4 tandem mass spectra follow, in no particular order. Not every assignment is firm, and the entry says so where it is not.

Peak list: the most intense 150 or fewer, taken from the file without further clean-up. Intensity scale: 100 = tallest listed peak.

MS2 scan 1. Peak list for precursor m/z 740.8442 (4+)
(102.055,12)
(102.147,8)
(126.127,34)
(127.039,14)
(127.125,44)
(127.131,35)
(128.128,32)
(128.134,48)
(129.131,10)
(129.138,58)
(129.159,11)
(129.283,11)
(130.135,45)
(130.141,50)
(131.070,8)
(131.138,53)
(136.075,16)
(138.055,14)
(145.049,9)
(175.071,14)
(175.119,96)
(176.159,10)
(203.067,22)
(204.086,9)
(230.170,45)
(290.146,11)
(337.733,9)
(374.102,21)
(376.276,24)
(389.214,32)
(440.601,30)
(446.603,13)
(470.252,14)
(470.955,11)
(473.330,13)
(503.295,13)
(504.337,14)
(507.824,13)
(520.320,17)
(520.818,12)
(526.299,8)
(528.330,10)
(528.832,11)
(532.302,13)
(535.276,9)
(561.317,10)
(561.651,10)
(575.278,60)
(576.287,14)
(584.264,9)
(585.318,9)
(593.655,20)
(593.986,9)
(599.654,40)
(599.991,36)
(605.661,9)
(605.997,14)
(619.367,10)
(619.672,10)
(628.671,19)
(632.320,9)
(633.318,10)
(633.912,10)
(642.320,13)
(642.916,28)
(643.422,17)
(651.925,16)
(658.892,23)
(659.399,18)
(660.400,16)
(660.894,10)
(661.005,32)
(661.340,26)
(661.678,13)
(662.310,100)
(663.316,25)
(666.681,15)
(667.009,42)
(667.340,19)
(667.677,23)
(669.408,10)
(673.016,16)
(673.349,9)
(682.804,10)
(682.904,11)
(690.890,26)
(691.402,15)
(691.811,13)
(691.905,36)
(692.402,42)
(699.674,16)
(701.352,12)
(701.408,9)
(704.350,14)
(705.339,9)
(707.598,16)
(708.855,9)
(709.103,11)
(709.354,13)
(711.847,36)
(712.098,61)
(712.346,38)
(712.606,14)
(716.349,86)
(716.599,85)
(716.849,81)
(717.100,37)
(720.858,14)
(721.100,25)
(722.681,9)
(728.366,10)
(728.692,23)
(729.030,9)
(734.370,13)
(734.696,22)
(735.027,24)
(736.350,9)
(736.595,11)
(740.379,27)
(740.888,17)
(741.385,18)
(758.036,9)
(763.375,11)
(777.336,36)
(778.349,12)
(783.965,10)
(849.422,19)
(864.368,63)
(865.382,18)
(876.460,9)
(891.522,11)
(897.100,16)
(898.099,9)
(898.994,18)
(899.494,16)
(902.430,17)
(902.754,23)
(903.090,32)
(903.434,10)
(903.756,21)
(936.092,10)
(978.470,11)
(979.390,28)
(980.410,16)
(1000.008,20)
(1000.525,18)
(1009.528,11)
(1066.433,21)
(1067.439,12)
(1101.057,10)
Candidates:
* [TMT6plex]-SK[TMT6plex]PERPPSTS[Phospho]SSDSDSDSGEVDR (0.30)
* [TMT6plex]-SK[TMT6plex]PERPPSTSS[Phospho]SDSDSDSGEVDR (0.25)
* [TMT6plex]-SK[TMT6plex]PERPPSTSSS[Phospho]DSDSDSGEVDR (0.20)
* [TMT6plex]-SK[TMT6plex]PERPPST[Phospho]SSSDSDSDSGEVDR (0.10)
Too few site-determining ions to place the modification firmly.
Assigned peaks under the best match: 662.310 is y6 | 175.119 is y1 | 716.349 is parent-98^4 | 716.599 is parent-98^4 isotope | 716.849 is parent-98^4 2nd isotope | 864.368 is y8 | 575.278 is y5 | 129.138 is tag reporter | 131.138 is tag reporter | 130.141 is tag reporter | 128.134 is tag reporter | 130.135 is tag reporter | 230.170 is intact tag | 127.125 is tag reporter | 717.100 is parent-98^4 3rd isotope | 777.336 is y7 | 127.131 is tag reporter | 126.127 is tag reporter | 389.214 is y3 | 128.128 is tag reporter | 979.390 is y9 | 663.316 is y6 isotope | 1066.433 is y10 | 1000.008 is b15-98^2 | 520.320 is b5-17^2 | 699.674 is b15^3 | 446.603 is b8^3 | 102.055 is immonium E | 520.818 is b5-17^2 isotope | 1067.439 is y10 isotope | 290.146 is y2 | 528.832 is b5^2 | 129.131 is tag reporter | 632.320 is b13^3 | 337.733 is b2^2

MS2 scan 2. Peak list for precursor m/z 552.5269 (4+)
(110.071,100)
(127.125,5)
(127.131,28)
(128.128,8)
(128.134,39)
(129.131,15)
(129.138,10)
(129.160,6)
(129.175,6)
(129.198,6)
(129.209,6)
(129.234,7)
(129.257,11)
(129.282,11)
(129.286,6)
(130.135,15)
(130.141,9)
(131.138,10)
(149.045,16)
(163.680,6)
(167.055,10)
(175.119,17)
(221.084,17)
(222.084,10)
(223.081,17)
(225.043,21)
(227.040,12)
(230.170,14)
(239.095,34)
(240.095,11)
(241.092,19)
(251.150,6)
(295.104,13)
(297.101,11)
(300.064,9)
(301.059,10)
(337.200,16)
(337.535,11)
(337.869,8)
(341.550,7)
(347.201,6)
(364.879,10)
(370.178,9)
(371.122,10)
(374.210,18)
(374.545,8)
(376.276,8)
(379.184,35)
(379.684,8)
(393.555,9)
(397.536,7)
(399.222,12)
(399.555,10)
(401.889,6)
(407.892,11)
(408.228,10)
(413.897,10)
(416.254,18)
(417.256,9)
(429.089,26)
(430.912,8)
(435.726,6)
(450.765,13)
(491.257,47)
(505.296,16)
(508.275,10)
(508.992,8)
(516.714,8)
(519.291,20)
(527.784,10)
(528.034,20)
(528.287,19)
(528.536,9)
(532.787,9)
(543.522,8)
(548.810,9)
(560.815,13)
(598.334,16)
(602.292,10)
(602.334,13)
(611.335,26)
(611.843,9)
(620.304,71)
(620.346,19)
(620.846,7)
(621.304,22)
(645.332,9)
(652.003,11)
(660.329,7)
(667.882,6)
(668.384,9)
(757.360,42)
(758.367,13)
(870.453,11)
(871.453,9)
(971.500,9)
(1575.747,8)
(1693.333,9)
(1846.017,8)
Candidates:
* [TMT6plex]-K[TMT6plex]EDS[Phospho]HTTLHETTNR (0.99)
Modified residues: a TMT 6/10/11-plex tag on the N-terminus, a TMT 6/10/11-plex tag on K1 and phosphorylation on S4; Bond coverage: 7 of 13; Source protein: Phospholipid phosphatase 1 (Plpp1, O08564); Residues: 260-273; Species: Rattus norvegicus
Assigned peaks: 110.071 is immonium H | 620.304 is y5 | 491.257 is y4 | 757.360 is y6 | 128.134 is tag reporter | 379.184 is y6^2 | 127.131 is tag reporter | 621.304 is y5 isotope | 528.034 is parent-98^4 | 519.291 is b5-98^2 | 620.346 is b7-98^2 | 528.287 is parent-98^4 isotope | 416.254 is b3^2 | 175.119 is y1 | 129.131 is tag reporter | 130.135 is tag reporter | 230.170 is intact tag | 758.367 is y6 isotope | 450.765 is b4-98^2 | 870.453 is y7 | 129.138 is tag reporter | 602.292 is y5-18 | 131.138 is tag reporter | 370.178 is y6-18^2 | 130.141 is tag reporter | 528.536 is parent-98^4 2nd isotope | 971.500 is y8 | 871.453 is y7 isotope | 128.128 is tag reporter | 379.684 is y6^2 isotope | 620.846 is b7-98^2 isotope | 660.329 is b7-18^2 | 435.726 is y7^2 | 251.150 is int. LH | 127.125 is tag reporter

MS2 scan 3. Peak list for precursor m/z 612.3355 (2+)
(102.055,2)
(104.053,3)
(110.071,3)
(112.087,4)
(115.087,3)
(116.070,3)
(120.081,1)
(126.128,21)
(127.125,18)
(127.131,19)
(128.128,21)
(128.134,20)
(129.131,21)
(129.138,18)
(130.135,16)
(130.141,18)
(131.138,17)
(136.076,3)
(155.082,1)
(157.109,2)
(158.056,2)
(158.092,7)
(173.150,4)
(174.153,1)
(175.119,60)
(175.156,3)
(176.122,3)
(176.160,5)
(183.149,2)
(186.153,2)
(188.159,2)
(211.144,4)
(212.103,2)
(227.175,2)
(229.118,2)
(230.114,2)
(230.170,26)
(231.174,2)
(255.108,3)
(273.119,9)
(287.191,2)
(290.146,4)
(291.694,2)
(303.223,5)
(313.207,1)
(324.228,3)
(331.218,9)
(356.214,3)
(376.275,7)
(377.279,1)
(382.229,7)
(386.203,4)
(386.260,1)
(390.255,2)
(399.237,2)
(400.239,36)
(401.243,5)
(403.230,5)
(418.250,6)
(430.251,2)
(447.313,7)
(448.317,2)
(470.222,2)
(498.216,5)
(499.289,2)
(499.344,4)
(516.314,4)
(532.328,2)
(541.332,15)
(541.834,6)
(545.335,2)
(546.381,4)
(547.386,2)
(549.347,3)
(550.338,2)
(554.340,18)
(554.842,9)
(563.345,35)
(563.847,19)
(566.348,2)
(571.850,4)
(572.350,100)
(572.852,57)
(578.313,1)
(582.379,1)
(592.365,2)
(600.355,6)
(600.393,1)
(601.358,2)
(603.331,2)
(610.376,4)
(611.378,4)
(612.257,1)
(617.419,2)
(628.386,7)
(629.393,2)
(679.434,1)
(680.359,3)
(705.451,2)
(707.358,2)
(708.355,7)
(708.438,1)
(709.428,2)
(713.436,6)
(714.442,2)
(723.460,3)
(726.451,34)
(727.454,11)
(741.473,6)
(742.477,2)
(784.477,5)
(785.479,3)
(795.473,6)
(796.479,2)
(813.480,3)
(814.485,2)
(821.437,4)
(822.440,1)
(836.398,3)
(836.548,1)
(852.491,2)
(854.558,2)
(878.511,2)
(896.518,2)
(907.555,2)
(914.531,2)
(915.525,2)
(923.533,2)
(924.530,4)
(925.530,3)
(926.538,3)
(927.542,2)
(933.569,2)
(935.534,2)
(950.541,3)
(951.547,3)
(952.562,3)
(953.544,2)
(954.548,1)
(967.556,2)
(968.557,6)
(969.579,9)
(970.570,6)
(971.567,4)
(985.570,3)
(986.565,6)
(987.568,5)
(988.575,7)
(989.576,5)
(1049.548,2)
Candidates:
* [TMT6plex]-TS[Phospho]PLLLDR (0.99)
Modified residues: a TMT 6/10/11-plex tag on the N-terminus and phosphorylation on S2; Bond coverage: 6 of 7
Assigned peaks: 175.119 is y1 | 400.239 is b2-98 | 563.345 is parent-98^2 | 726.451 is y6 | 230.170 is intact tag | 126.128 is tag reporter | 129.131 is tag reporter | 128.128 is tag reporter | 128.134 is tag reporter | 127.131 is tag reporter | 563.847 is parent-98^2 isotope | 129.138 is tag reporter | 127.125 is tag reporter | 130.141 is tag reporter | 131.138 is tag reporter | 130.135 is tag reporter | 727.454 is y6 isotope | 331.218 is b1 | 273.119 is y2-17 | 708.355 is b4 | 158.092 is y1-17 | 795.473 is y7-98 | 403.230 is y3 | 498.216 is b2 | 401.243 is b2-98 isotope | 303.223 is a1 | 516.314 is y4 | 386.203 is y3-17 | 112.087 is immonium R-17 | 821.437 is b5 | 290.146 is y2 | 610.376 is b4-98 | 723.460 is b5-98 | 680.359 is a4 | 324.228 is int. PLL | 176.122 is y1 isotope | 470.222 is a2 | 499.289 is y4-17 | 231.174 is intact tag isotope | 709.428 is y6-17 | 796.479 is y7-98 isotope | 157.109 is y1-18 | 603.331 is parent-18^2 | 1049.548 is b7 | 708.438 is y6-18 | 836.548 is b6-98 | 822.440 is b5 isotope

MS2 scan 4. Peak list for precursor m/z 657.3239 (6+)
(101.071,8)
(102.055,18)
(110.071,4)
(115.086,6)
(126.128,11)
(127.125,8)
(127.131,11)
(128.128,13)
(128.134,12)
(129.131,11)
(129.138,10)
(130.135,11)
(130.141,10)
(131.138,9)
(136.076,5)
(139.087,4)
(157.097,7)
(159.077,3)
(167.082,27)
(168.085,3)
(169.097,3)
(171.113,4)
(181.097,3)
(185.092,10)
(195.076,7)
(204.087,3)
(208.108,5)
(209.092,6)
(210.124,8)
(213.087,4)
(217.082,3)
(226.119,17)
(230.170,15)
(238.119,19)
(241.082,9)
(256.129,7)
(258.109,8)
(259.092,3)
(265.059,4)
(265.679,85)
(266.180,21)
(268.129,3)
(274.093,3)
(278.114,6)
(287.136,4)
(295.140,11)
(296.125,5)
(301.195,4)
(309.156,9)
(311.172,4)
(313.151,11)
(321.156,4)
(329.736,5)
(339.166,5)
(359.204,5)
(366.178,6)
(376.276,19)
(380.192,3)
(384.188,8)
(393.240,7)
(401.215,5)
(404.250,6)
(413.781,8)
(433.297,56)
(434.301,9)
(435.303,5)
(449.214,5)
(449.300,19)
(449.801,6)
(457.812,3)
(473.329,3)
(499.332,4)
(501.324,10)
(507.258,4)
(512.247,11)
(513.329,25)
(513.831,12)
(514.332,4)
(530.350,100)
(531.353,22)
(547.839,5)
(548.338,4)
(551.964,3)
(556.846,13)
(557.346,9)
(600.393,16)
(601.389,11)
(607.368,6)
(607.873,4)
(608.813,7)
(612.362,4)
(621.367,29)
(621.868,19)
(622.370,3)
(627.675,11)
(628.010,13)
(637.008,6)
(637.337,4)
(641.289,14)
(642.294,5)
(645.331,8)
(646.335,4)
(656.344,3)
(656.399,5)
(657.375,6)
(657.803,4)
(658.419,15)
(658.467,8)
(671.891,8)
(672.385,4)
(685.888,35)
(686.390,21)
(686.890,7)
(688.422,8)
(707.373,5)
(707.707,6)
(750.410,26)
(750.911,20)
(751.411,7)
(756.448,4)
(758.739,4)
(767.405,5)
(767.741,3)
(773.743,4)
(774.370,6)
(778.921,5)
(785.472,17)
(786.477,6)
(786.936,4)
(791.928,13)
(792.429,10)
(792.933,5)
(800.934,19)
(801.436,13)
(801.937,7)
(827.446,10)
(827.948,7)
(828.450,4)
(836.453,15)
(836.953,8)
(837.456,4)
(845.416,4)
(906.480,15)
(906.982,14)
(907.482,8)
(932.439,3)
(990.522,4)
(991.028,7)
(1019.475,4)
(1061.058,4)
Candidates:
* [TMT6plex]-AK[TMT6plex]PAAQSEEETAAS[Phospho]PAAS[Phospho]PTPQSAQEPSAPGK[TMT6plex] (0.55)
* [TMT6plex]-AK[TMT6plex]PAAQSEEETAAS[Phospho]PAASPT[Phospho]PQSAQEPSAPGK[TMT6plex] (0.25)
* [TMT6plex]-AK[TMT6plex]PAAQSEEETAAS[Phospho]PAASPTPQS[Phospho]AQEPSAPGK[TMT6plex] (0.15)
Too few site-determining ions to place the modification firmly.
Source protein: Eukaryotic translation initiation factor 3 subunit B (Eif3b, Q4G061); Residues: 62-93; Species: Rattus norvegicus
Assigned peaks under the best match: 530.350 is y3 | 265.679 is y3^2 | 433.297 is y2 | 685.888 is b9^2 | 621.367 is b8^2 | 167.082 is int. PS-18 | 750.410 is b10^2 | 513.329 is b6^2 | 531.353 is y3 isotope | 686.390 is b9^2 isotope | 266.180 is y3^2 isotope | 750.911 is b10^2 isotope | 621.868 is b8^2 isotope | 238.119 is int. PSA-18 | 449.300 is b5^2 | 376.276 is y1 | 800.934 is b11^2 | 102.055 is immonium E | 785.472 is y6 | 226.119 is int. PQ | 230.170 is intact tag | 836.453 is b12^2 | 906.480 is b14-98^2 | 906.982 is b14-98^2 isotope | 641.289 is int. PQSAQE | 791.928 is b11-18^2 | 556.846 is b7^2 | 128.128 is tag reporter | 801.436 is b11^2 isotope | 128.134 is tag reporter | 513.831 is b6^2 isotope | 313.151 is int. PQS | 126.128 is tag reporter | 295.140 is int. PQS-18 | 512.247 is int. PQSAQ | 130.135 is tag reporter | 127.131 is tag reporter | 129.131 is tag reporter | 601.389 is y4 | 129.138 is tag reporter | 130.141 is tag reporter | 792.429 is b11-18^2 isotope | 827.446 is b12-18^2 | 185.092 is int. PS | 434.301 is y2 isotope | 131.138 is tag reporter | 241.082 is int. EE-18 | 557.346 is b7^2 isotope | 258.109 is int. QE | 127.125 is tag reporter | 688.422 is y5 | 836.953 is b12^2 isotope | 413.781 is b4^2 | 101.071 is immonium Q | 384.188 is int. PQSA | 907.482 is b14-98^2 2nd isotope | 827.948 is b12-18^2 isotope | 686.890 is b9^2 2nd isotope | 991.028 is b16-98^2 isotope | 801.937 is b11^2 2nd isotope | 256.129 is int. PSA | 751.411 is b10^2 2nd isotope | 393.240 is y6^2 | 157.097 is int. PS-28 | 449.801 is b5^2 isotope | 786.477 is y6 isotope | 547.839 is b7-18^2 | 329.736 is b2^2 | 792.933 is b11-18^2 2nd isotope | 435.303 is y2 2nd isotope | 642.294 is int. PQSAQE isotope | 990.522 is b16-98^2 | 612.362 is b8-18^2 | 287.136 is int. AQS | 548.338 is b7-18^2 isotope | 837.456 is b12^2 2nd isotope | 301.195 is y4^2 | 828.450 is b12-18^2 2nd isotope | 514.332 is b6^2 2nd isotope | 265.059 is int. S[Phospho]P | 168.085 is int. PS-18 isotope | 622.370 is b8^2 2nd isotope | 159.077 is int. SA | 259.092 is int. EE | 217.082 is int. SE | 169.097 is int. PA

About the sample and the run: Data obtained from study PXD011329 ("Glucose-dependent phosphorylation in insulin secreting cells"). This one is from Rattus norvegicus. The digestion used trypsin. Spectra were acquired on LTQ Orbitrap Elite.